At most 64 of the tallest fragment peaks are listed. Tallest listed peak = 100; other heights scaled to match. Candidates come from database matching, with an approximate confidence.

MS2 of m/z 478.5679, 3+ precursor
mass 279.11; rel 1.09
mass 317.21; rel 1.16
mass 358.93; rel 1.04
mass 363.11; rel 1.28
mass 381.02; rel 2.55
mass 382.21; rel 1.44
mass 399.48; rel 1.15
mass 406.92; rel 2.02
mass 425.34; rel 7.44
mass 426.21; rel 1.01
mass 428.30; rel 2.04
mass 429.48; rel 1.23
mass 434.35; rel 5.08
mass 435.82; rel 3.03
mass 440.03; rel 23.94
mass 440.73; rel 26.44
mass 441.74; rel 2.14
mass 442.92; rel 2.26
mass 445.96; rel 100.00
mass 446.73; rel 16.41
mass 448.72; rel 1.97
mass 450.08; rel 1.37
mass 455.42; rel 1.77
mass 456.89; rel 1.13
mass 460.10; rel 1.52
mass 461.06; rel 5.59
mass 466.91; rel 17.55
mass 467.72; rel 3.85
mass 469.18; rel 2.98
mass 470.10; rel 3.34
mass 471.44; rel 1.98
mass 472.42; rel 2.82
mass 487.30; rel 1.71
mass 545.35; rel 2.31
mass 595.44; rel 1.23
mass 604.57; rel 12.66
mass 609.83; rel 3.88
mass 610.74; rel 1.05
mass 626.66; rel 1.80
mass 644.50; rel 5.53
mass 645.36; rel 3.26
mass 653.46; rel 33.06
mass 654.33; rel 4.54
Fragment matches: 545.35 (y9++); 609.83 (y10++); 653.46 (y11++); 604.57 (y11-H3PO4++); 425.34 (b8-H3PO4++); 445.96 (prec-H3PO4+++)
ID: KSEVQAHS[+79.9663]PSRK
P(correct): 90%
Could also be: KSEVQAHSPS[+79.9663]RK (prob. 10%)
The peaks do not settle the modification site.
Modifications: phosphorylation on S8; Molecular formula: C56H97N20O22P; Precursor error: -0.4 ppm; Taxon: Mus musculus; Precursor neutral mass: 1432.682 Da

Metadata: Species of origin: Mus musculus. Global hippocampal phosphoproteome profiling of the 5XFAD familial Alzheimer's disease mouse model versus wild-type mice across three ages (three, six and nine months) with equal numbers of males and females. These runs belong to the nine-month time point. Conditions of this sample: material: hippocampus; time: 9 months of age; extract: TiO2-enriched phosphopeptides. Enzyme: trypsin. Fragmentation was carried out by CID, with LTQ Orbitrap Elite as the instrument. The fragment scans are low resolution (about ±0.5 m/z).